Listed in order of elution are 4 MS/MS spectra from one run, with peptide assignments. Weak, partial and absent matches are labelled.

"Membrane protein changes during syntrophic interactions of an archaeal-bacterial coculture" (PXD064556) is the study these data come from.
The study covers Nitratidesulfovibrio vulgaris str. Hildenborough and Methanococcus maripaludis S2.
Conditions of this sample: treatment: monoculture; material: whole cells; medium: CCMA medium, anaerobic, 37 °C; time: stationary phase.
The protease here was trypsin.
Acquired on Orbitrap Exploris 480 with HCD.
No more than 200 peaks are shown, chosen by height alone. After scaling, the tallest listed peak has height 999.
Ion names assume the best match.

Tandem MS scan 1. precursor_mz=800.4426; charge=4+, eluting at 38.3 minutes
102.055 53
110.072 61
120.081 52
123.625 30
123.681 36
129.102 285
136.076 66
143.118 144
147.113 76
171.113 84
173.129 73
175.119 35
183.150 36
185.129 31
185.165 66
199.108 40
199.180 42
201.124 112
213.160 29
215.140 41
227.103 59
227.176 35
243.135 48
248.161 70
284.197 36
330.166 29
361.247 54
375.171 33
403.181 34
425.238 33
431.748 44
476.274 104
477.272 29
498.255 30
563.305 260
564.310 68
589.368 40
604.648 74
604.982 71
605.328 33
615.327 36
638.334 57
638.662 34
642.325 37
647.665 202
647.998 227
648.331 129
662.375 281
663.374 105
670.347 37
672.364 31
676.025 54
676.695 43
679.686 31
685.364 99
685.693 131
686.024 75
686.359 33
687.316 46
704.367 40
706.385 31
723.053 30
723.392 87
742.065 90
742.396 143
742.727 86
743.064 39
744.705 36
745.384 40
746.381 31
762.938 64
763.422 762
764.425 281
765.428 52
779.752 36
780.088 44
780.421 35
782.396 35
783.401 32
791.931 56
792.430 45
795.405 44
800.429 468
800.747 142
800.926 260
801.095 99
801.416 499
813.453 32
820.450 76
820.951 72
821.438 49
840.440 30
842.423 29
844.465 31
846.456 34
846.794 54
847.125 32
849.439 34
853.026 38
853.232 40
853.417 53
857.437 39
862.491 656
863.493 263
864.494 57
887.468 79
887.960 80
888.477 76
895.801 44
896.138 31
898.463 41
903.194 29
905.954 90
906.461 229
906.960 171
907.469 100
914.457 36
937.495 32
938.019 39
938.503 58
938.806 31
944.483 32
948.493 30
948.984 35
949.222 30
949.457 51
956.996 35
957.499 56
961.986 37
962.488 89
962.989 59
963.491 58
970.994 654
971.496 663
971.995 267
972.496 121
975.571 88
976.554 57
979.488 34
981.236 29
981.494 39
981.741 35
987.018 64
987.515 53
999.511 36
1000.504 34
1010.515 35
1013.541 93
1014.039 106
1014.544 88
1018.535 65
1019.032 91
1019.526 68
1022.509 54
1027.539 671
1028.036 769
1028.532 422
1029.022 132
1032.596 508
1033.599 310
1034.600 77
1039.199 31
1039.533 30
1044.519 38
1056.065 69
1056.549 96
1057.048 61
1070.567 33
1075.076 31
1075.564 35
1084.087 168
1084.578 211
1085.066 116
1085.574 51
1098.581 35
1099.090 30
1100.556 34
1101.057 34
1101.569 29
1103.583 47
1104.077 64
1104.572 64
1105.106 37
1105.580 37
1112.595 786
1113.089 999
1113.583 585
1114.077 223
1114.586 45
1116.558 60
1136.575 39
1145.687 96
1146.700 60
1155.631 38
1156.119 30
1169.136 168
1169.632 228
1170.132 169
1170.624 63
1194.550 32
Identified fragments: 147.113 y1 +K, 248.161 y2 +T, 361.247 y3 +I, 476.274 y4 +D, 563.305 y5 +S, 662.375 y6 +V, 763.422 y7 +T, 862.491 y8 +V, 431.748 y8++, 975.571 y9 +I, 1032.596 y10 +G, 1145.687 y11 +L, 375.171 b3 +KMD, 706.385 b12++, 762.938 b13++ +I, 820.450 b14++ +D, 906.461 b16++ +GD, 604.648 b16+++, 970.994 b17++ +E, 647.665 b17+++, 1027.539 b18++ +L, 685.364 b18+++, 1084.087 b19++ +L, 723.053 b19+++, 1112.595 b20++ +G, 742.065 b20+++, 1169.136 b21++ +I, 779.752 b21+++, 846.456 b23+++ +VT, 129.102 y1-H2O, 844.465 y8-H2O, 840.440 b15-NH3++, 961.986 b17-H2O++, 962.488 b17-NH3++, 1018.535 b18-H2O++, 1019.032 b18-NH3++, 1075.076 b19-H2O++, 1075.564 b19-NH3++, 1103.583 b20-H2O++, 143.118 internal LG-CO, 171.113 internal LG, 173.129 internal VT-CO, 185.165 internal VI-CO, 199.180 internal LL-CO, 201.124 internal VT, 213.160 internal VI, 215.140 internal IT, 227.176 internal LL, 243.135 internal EL, 284.197 internal LLG, 330.166 internal DIT, 403.181 internal TVSD, 425.238 internal PVID, 102.055 immonium E, 564.310 y5 M+1, 604.982 b16+++ M+1, 647.998 b17+++ M+1, 648.331 b17+++ M+2, 663.374 y6 M+1, 685.693 b18+++ M+1, 686.024 b18+++ M+2, 686.359 b18+++ M+3, 742.396 b20+++ M+1, 742.727 b20+++ M+2, 743.064 b20+++ M+3, 764.425 y7 M+1, 765.428 y7 M+2, 780.088 b21+++ M+1, 780.421 b21+++ M+2, 820.951 b14++ M+1, 846.794 b23+++ M+1, 847.125 b23+++ M+2, 863.493 y8 M+1, 864.494 y8 M+2, 906.960 b16++ M+1, 907.469 b16++ M+2, 962.989 b17-NH3++ M+1, 963.491 b17-NH3++ M+2, 971.496 b17++ M+1, 971.995 b17++ M+2, 972.496 b17++ M+3, 1019.526 b18-NH3++ M+1, 1028.036 b18++ M+1, 1028.532 b18++ M+2, 1033.599 y10 M+1, 1034.600 y10 M+2, 1104.077 b20-H2O++ M+1, 1104.572 b20-H2O++ M+2, 1113.089 b20++ M+1, 1113.583 b20++ M+2, 1114.077 b20++ M+3, 1146.700 y11 M+1, 1169.632 b21++ M+1, 1170.132 b21++ M+2, 1170.624 b21++ M+3
Plausible peptides:
  KMDTENVKRLPVIDGDELLGIVTVSDITK - 99%
Modifications: none | Measured neutral mass: 3197.741 Da

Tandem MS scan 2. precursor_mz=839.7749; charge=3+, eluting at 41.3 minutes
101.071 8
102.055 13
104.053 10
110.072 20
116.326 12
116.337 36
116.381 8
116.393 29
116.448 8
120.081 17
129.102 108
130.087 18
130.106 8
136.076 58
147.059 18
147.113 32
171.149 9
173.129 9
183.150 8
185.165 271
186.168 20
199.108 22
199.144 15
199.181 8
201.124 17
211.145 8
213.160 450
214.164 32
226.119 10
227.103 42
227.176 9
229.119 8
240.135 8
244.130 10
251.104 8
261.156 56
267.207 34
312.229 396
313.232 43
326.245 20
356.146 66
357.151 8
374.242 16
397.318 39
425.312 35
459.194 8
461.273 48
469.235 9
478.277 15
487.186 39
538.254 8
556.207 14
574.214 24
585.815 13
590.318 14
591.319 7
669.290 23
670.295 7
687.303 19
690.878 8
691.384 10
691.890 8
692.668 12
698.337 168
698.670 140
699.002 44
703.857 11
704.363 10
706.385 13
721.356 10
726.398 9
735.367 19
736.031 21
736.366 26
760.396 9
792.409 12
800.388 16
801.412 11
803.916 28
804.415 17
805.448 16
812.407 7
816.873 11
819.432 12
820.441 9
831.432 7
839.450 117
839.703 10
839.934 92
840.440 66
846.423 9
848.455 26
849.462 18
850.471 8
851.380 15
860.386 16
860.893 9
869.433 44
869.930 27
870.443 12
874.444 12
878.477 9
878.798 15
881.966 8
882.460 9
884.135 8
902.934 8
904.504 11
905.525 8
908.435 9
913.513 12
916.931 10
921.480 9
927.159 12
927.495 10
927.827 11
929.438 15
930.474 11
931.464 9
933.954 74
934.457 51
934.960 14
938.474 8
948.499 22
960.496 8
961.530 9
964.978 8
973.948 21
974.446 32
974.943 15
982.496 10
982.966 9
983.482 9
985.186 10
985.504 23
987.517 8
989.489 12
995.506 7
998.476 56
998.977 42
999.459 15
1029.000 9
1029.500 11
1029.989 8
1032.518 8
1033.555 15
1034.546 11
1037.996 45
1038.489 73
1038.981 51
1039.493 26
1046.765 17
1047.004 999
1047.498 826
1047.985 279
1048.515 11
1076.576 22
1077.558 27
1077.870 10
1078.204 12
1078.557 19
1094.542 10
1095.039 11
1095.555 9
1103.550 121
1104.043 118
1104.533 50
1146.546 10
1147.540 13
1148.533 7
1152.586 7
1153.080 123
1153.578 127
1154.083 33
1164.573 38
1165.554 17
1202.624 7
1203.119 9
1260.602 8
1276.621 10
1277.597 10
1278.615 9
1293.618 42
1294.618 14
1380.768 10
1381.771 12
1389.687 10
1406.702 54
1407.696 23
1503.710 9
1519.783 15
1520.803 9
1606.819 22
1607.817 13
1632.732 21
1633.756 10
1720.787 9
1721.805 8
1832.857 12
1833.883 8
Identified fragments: 147.113 y1 +K, 261.156 y2 +N, 374.242 y3 +L, 461.273 y4 +S, 590.318 y5 +E, 721.356 y6 +M, 948.499 y8 +RA, 1164.573 y10 +SE, 1293.618 y11 +E, 1406.702 y12 +L, 703.857 y12++, 1519.783 y13 +I, 760.396 y13++, 1606.819 y14 +S, 803.916 y14++, 869.433 y15++ +M, 933.954 y16++ +E, 998.476 y17++ +E, 1047.004 y18++ +P, 1103.550 y19++ +I, 736.031 y19+++, 1153.080 y20++ +V, 1202.624 y21++ +V, 213.160 b2 +LV, 312.229 b3 +V, 425.312 b4 +I, 129.102 y1-H2O, 130.087 y1-NH3, 244.130 y2-NH3, 931.464 y8-NH3, 1147.540 y10-NH3, 1389.687 y12-NH3, 1037.996 y18-H2O++, 1038.489 y18-NH3++, 1094.542 y19-H2O++, 185.165 a2, 397.318 a4, 171.149 internal VV-CO, 173.129 internal SI-CO, 183.150 internal IP-CO, 199.108 internal PE-CO, 199.144 internal VV, 199.181 internal IL-CO, 201.124 internal SI, 211.145 internal IP, 227.103 internal PE, 227.176 internal IL, 356.146 internal PEE, 469.235 internal IPEE, 487.186 internal PEEM, 687.303 internal PEEMSI, 102.055 immonium E, 104.053 immonium M, 130.106 y1-H2O M+1, 186.168 a2 M+1, 214.164 b2 M+1, 313.232 b3 M+1, 357.151 internal PEE M+1, 591.319 y5 M+1, 704.363 y12++ M+1, 736.366 y19+++ M+1, 804.415 y14++ M+1, 869.930 y15++ M+1, 934.457 y16++ M+1, 934.960 y16++ M+2, 998.977 y17++ M+1, 1038.981 y18-NH3++ M+1, 1047.498 y18++ M+1, 1095.039 y19-H2O++ M+1, 1104.043 y19++ M+1, 1153.578 y20++ M+1, 1154.083 y20++ M+2, 1203.119 y21++ M+1, 1294.618 y11 M+1, 1407.696 y12 M+1, 1607.817 y14 M+1
Plausible peptides:
  LVVIPEEMSILESERAMESLNK - 99%
Modifications: none | Measured neutral mass: 2516.303 Da

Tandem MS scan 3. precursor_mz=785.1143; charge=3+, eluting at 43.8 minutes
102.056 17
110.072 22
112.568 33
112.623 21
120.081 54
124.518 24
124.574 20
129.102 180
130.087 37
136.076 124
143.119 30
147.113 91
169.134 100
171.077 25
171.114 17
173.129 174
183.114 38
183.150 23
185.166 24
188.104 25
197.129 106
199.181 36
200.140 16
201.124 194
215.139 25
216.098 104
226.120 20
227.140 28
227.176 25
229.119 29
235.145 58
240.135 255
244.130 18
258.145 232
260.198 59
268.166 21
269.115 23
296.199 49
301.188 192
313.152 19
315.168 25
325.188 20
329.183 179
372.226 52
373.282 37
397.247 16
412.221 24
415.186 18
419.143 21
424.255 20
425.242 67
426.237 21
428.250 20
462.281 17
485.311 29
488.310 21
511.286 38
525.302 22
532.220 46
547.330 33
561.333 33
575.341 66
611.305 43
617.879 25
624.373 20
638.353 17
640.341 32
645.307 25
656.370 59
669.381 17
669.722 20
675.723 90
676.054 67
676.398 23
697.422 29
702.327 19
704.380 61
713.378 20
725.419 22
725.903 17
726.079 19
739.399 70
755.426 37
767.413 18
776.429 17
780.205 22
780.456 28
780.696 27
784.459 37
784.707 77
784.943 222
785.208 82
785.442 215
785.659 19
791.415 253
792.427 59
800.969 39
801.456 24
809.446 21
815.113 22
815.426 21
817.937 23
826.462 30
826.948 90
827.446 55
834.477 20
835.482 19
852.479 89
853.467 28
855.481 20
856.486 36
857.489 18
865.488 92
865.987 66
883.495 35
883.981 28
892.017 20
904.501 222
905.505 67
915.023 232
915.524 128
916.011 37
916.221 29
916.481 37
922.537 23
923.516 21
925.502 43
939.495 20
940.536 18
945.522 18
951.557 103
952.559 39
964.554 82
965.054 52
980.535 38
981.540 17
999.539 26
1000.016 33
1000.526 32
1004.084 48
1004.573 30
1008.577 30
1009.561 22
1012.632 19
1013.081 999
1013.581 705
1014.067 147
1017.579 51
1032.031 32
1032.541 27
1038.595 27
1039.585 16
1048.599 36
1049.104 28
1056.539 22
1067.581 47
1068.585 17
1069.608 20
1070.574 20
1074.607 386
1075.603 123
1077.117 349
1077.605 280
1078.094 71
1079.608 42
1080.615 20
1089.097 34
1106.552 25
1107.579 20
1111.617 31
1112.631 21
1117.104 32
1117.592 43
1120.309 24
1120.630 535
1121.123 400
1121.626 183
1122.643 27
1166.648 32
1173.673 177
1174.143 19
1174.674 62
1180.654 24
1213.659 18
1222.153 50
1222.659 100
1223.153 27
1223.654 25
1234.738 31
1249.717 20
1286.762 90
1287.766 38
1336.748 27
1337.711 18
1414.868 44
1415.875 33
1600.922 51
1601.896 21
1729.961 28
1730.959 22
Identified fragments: 147.113 y1 +K, 260.198 y2 +I, 373.282 y3 +I, 488.310 y4 +D, 575.341 y5 +S, 704.380 y6 +E, 791.415 y7 +S, 904.501 y8 +L, 1017.579 y9 +I, 1074.607 y10 +G, 1173.673 y11 +V, 1286.762 y12 +L, 1414.868 y13 +K, 1600.922 y15 +GE, 800.969 y15++, 1729.961 y16 +E, 865.488 y16++, 915.023 y17++ +V, 964.554 y18++ +V, 1013.081 y19++ +P, 1048.599 y20++ +A, 1077.117 y21++ +G, 1120.630 y22++ +S, 201.124 b2 +IS, 258.145 b3 +G, 329.183 b4 +A, 426.237 b5 +P, 525.302 b6 +V, 624.373 b7 +V, 1067.581 b11, 1180.654 b12 +L, 1336.748 b14 +VG, 725.419 b15++ +I, 129.102 y1-H2O, 130.087 y1-NH3, 856.486 y16-H2O++, 1004.084 y19-H2O++, 1004.573 y19-NH3++, 1039.585 y20-H2O++, 1111.617 y22-H2O++, 183.114 b2-H2O, 240.135 b3-H2O, 173.129 a2, 301.188 a4, 143.119 internal GI-CO, 169.134 internal PV-CO, 171.114 internal GI, 197.129 internal PV, 199.181 internal IL-CO, 216.098 internal SGA, 226.120 internal GAP, 227.176 internal IL, 229.119 internal VE, 268.166 internal APV, 296.199 internal PVV, 313.152 internal SGAP, 315.168 internal GEK, 325.188 internal GAPV, 415.186 internal VEGE, 419.143 internal SESD, 425.242 internal PVVE, 428.250 internal GEKL, 611.305 internal PVVEGE, 102.056 immonium E, 865.987 y16++ M+1, 905.505 y8 M+1, 915.524 y17++ M+1, 965.054 y18++ M+1, 1013.581 y19++ M+1, 1049.104 y20++ M+1, 1068.585 b11 M+1, 1075.603 y10 M+1, 1121.123 y22++ M+1, 1121.626 y22++ M+2, 1174.674 y11 M+1, 1287.766 y12 M+1, 1415.875 y13 M+1, 1730.959 y16 M+1
Plausible peptides:
  ISGAPVVEGEKLVGILSESDIIK - 75%
  ISGAPVVEGEKLVGLLSESDIIK - 25%
Measured neutral mass: 2352.321 Da

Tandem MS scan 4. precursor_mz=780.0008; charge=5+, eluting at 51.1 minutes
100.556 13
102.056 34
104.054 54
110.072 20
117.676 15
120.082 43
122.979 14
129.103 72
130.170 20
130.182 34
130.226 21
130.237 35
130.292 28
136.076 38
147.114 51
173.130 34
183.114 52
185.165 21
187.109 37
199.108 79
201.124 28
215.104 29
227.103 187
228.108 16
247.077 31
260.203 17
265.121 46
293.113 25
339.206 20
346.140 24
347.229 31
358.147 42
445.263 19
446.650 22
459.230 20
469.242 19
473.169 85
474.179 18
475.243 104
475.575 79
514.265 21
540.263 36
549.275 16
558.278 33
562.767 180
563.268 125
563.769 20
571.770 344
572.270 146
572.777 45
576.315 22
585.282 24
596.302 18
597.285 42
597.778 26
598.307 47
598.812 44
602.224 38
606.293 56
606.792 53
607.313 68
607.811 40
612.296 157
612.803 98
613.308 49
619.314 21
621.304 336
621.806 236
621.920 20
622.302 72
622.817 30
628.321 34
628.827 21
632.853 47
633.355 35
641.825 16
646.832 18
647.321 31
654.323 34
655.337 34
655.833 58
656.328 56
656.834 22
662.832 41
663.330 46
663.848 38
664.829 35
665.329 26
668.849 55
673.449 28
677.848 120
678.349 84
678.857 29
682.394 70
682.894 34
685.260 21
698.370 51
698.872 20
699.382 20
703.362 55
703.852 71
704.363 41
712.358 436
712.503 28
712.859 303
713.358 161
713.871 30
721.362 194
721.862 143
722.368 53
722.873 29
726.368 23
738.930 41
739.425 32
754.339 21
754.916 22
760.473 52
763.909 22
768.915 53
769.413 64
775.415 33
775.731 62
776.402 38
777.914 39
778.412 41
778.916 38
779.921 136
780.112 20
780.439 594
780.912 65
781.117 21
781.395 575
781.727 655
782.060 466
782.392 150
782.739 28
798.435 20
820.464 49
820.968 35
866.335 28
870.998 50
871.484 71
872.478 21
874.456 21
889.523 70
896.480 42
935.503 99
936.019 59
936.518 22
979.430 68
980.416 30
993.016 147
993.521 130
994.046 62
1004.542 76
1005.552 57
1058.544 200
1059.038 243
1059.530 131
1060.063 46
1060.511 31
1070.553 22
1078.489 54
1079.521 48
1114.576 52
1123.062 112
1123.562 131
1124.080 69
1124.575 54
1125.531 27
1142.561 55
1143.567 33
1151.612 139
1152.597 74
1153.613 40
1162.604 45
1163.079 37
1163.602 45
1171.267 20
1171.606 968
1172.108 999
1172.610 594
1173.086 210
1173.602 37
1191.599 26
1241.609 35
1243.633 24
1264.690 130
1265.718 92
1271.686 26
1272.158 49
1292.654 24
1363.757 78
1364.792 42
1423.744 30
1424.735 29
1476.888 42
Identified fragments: 147.114 y1 +K, 260.203 y2 +L, 347.229 y3 +S, 673.449 y6 +GRI, 760.473 y7 +S, 889.523 y8 +E, 445.263 y8++, 1004.542 y9 +D, 1151.612 y10 +F, 576.315 y10++, 1264.690 y11 +L, 632.853 y11++, 1363.757 y12 +V, 682.394 y12++, 738.930 y13++ +L, 820.464 y14++ +Y, 870.998 y15++ +T, 935.503 y16++ +E, 993.016 y17++ +D, 1058.544 y18++ +M, 1123.062 y19++ +E, 1171.606 y20++ +P, 293.113 b2 +EY, 558.278 b4 +KH, 655.337 b5 +P, 726.368 b6 +A, 896.480 b8 +GL, 514.265 b9++ +M, 571.770 b10++ +D, 1241.609 b11 +V, 621.304 b11++, 677.848 b12++ +L, 721.362 b13++ +S, 777.914 b14++ +I, 1078.489 b19++, 129.103 y1-H2O, 871.484 y8-H2O, 1162.604 y20-H2O++, 1163.079 y20-NH3++, 540.263 b4-H2O, 1125.531 b10-NH3, 562.767 b10-H2O++, 612.296 b11-H2O++, 668.849 b12-H2O++, 712.358 b13-H2O++, 768.915 b14-H2O++, 102.056 a1, 265.121 a2, 698.370 a6, 776.402 precursor-H2O^5, 173.130 internal LS-CO, 183.114 internal LS-H2O, 187.109 internal DV-CO, 199.108 internal PE-CO, 201.124 internal LS, 215.104 internal DV, 227.103 internal PE, 247.077 internal MD, 339.206 internal PAGL, 358.147 internal PEM, 459.230 internal LMDV, 473.169 internal PEMD, 104.054 immonium M, 110.072 immonium H, 120.082 immonium F, 136.076 immonium Y, 228.108 internal PE M+1, 563.268 b10-H2O++ M+1, 563.769 b10-H2O++ M+2, 572.270 b10++ M+1, 572.777 b10++ M+2, 612.803 b11-H2O++ M+1, 613.308 b11-H2O++ M+2, 621.806 b11++ M+1, 622.302 b11++ M+2, 633.355 y11++ M+1, 678.349 b12++ M+1, 682.894 y12++ M+1, 712.859 b13-H2O++ M+1, 713.358 b13-H2O++ M+2, 721.862 b13++ M+1, 722.368 b13++ M+2, 722.873 b13++ M+3, 769.413 b14-H2O++ M+1, 778.412 b14++ M+1, 778.916 b14++ M+2, 820.968 y14++ M+1, 993.521 y17++ M+1, 1005.552 y9 M+1, 1059.038 y18++ M+1, 1123.562 y19++ M+1, 1172.108 y20++ M+1, 1172.610 y20++ M+2
Plausible peptides:
  EYKHPAGLMDVLSIPEMDETYLVLFDESGRISLK - 99%
Modifications: none | Measured neutral mass: 3894.968 Da